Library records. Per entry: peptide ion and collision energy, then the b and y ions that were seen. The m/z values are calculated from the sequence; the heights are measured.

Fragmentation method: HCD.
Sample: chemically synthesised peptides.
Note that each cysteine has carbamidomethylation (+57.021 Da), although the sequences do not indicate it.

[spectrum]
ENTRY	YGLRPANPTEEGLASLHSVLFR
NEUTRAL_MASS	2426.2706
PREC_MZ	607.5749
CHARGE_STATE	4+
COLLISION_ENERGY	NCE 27
mz,rel_int,Ion
175.119,8,y1
322.187,7,y2
386.709,13,b7++
435.235,14,b8++
479.777,10,y8++
485.759,20,b9++
490.277,10,b4
515.296,31,y9++
550.280,7,b10++
552.630,71,y15+++
571.838,9,y10++
600.348,48,y11++
621.372,19,y5
658.367,9,b6
664.870,55,y12++
729.391,98,y13++
736.403,11,y20+++
755.410,33,y21+++
758.431,17,y6
772.410,100,b7
779.915,53,y14++
828.441,26,y15++
958.547,13,y8
970.510,6,b9
1029.584,11,y9

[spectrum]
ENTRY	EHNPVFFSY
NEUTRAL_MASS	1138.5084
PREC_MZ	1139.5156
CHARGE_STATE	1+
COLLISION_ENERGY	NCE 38
mz,rel_int,Ion
182.081,3,y1
267.109,100,b2
269.113,9,y2
381.152,64,b3
478.204,4,b4
577.273,6,b5

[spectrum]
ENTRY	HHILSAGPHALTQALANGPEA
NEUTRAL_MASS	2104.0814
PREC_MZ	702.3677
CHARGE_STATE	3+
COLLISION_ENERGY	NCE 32
mz,rel_int,Ion
219.098,3,y2
275.125,47,b2
316.150,52,y3
373.172,21,y4
388.209,18,b3
407.222,5,b8++
475.751,19,b9++
487.215,7,y5
501.293,7,b4
511.270,22,b10++
567.812,17,b11++
618.336,14,b12++
659.362,8,b6
682.365,34,b13++
695.360,5,y14++
716.384,5,b7
717.884,100,b14++
774.426,29,b15++
809.944,15,b16++
866.966,5,b17++
895.476,9,b18++
950.495,5,b9
1021.533,7,b10
1134.617,7,b11

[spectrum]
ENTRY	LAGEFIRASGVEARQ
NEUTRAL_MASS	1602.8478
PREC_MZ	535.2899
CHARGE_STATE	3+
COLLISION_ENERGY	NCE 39
mz,rel_int,Ion
147.076,16,y1
185.128,25,b2
242.150,6,b3
303.178,3,y2
371.193,1,b4
374.215,32,y3
487.262,4,y9++
503.257,7,y4
518.261,1,b5
543.804,8,y10++
602.326,2,y5
617.339,31,y11++
659.347,9,y6
681.860,41,y12++
710.371,100,y13++
745.889,88,y14++
746.379,69,y7
817.416,20,y8
1002.537,1,b10

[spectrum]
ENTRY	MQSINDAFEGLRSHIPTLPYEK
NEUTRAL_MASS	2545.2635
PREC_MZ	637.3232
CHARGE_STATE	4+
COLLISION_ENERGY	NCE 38
mz,rel_int,Ion
147.113,22,y1
260.106,28,b2
276.155,17,y2
347.138,10,b3
424.232,18,y7++
439.219,7,y3
536.271,100,y4
649.356,16,y5
750.403,14,y6
755.922,4,y13++
820.444,7,y14++
847.456,55,y7
850.415,3,b15++
893.978,6,y15++
929.497,7,y16++

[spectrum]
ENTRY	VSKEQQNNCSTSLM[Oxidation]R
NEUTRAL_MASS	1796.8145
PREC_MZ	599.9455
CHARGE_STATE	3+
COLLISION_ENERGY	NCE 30
mz,rel_int,Ion
175.119,23,y1
187.108,21,b2
322.154,21,y2
435.238,28,y3
464.728,32,b8++
522.270,85,y4
544.743,18,b9++
623.318,77,y5
710.350,100,y6
806.364,36,y13++
849.880,54,y14++
870.381,48,y7
928.448,23,b8

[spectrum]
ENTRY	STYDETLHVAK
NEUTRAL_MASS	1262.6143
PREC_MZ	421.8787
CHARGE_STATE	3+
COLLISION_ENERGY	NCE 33
mz,rel_int,Ion
147.113,67,y1
159.113,2,y3++
189.087,64,b2
218.150,58,y2
227.642,12,y4++
284.184,3,y5++
317.218,52,y3
334.708,9,y6++
399.229,7,y7++
454.277,100,y4
456.743,23,y8++
538.275,9,y9++
567.361,44,y5
668.409,70,y6
797.452,48,y7
912.479,85,y8

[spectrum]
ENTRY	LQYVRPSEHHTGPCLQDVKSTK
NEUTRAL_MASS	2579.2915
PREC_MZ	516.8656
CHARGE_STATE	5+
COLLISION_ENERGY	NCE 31
mz,rel_int,Ion
147.113,48,y1
232.147,6,y4++
242.150,100,b2
248.160,13,y2
281.682,86,y5++
330.695,4,b5++
335.193,47,y3
339.195,16,y6++
392.541,7,y10+++
403.224,12,y7++
405.213,6,b3
459.766,8,y8++
463.287,50,y4
490.917,42,y13+++
501.588,6,b13+++
536.603,18,y14+++
554.932,15,b14+++
562.356,34,y5
588.308,67,y10++
616.819,46,y11++
624.318,13,b10++
667.343,44,y12++
674.841,15,b11++
677.383,86,y6
726.036,13,y19+++
735.872,7,y13++
805.441,54,y7
831.894,22,b14++
918.525,18,y8

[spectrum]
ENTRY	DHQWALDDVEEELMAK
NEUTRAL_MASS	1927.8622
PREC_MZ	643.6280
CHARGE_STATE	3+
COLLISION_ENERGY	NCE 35
mz,rel_int,Ion
147.113,70,y1
218.150,46,y2
253.093,43,b2
284.119,8,b4++
319.638,5,b5++
349.190,50,y3
381.152,71,b3
462.274,26,y4
491.207,6,b8++
567.231,44,b4
591.317,26,y5
638.268,100,b5
720.360,53,y6
751.352,22,b6
849.402,85,y7
866.379,19,b7
948.471,14,y8
981.406,64,b8
1063.498,8,y9
1080.474,9,b9
1178.525,10,y10

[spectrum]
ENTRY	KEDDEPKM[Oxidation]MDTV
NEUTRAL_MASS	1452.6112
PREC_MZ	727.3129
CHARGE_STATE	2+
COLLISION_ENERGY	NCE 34
mz,rel_int,Ion
118.086,17,y1
219.134,100,y2
258.145,26,b2
373.172,65,b3
488.199,66,b4
495.216,20,b8++
560.736,19,b9++
617.241,84,b5
618.250,46,b10++
668.773,21,b11++
714.294,20,b6
837.384,54,y7
842.389,64,b7
1196.481,10,y10

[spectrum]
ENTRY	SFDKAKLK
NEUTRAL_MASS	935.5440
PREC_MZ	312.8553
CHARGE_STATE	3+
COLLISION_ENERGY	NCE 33
mz,rel_int,Ion
147.113,66,y1
230.168,2,y4++
235.108,27,b2
260.197,72,y2
294.216,16,y5++
351.729,20,y6++
388.292,29,y3
425.263,8,y7++
459.329,100,y4
549.267,1,b5
587.424,26,y5
702.451,22,y6

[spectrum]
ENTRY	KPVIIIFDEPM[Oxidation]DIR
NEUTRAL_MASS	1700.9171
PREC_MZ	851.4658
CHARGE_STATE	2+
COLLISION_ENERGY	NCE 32
mz,rel_int,Ion
175.119,19,y1
226.155,22,b2
288.203,100,y2
325.223,37,b3
438.307,51,b4
551.392,33,b5
647.318,17,y5
664.476,16,b6
776.361,22,y6
891.388,7,y7
1038.456,23,y8
1151.540,30,y9
1264.624,22,y10
1476.777,4,y12

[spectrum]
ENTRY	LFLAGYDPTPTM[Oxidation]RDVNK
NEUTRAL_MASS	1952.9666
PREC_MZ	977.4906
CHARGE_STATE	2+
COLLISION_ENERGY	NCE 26
mz,rel_int,Ion
261.156,40,y2
261.160,40,b2
360.224,4,y3
374.244,26,b3
445.281,9,b4
502.302,10,b5
587.798,13,y10++
645.311,4,y11++
665.366,13,b6
726.843,3,y12++
755.354,12,y13++
780.393,50,b7
790.872,20,y14++
847.414,27,y15++
847.416,27,b15++
904.438,4,b16++
920.949,5,y16++
976.488,21,y8
1174.589,100,y10
1289.615,19,y11
1509.700,10,y13

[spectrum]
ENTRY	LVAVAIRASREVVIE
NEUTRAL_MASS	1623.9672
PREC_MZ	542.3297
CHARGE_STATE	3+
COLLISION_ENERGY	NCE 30
mz,rel_int,Ion
148.060,4,y1
213.160,11,b2
261.145,2,y2
284.197,2,b3
383.265,1,b4
529.801,1,y9++
583.854,1,b11++
586.343,1,y10++
621.862,5,y11++
633.388,5,b12++
671.396,9,y12++
682.922,9,b13++
706.915,100,y13++
739.464,4,b14++
756.449,14,y14++
902.494,1,y8